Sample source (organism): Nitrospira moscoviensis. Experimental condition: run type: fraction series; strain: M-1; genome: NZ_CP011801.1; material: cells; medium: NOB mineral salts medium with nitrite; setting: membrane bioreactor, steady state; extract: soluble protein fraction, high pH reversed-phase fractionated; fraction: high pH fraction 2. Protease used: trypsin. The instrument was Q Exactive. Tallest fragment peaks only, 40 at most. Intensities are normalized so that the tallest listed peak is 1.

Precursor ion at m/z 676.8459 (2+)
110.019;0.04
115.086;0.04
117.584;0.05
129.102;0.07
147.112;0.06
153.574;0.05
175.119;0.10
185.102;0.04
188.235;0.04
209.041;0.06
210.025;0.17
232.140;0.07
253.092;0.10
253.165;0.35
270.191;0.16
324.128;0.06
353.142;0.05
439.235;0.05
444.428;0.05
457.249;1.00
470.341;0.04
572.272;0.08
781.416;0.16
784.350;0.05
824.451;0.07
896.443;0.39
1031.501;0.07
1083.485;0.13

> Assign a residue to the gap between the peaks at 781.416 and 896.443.
Peak-to-peak difference 115.027; matches aspartate (D), residue mass 115.027.

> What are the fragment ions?
ion	m/z
y1	175.119
y2	232.140
b2-NH3	253.165
b2	270.191
y4-H2O	439.235
y4	457.249
y5	572.272
b7	781.416
y7	784.350
b8	896.443
y10	1083.485

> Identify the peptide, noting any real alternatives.
IRPTTPDDPQGR (99%)

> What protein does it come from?
Uncharacterized protein (NITMOv2_0005, A0A0K2G6I1), residues 96 to 107.

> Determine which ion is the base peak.
At m/z 457.249 the ion is y4, which denotes the last 4 residues (PQGR), charge 1+.

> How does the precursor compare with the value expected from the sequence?
The deviation from the calculated m/z of 676.8495 is -5.3 ppm.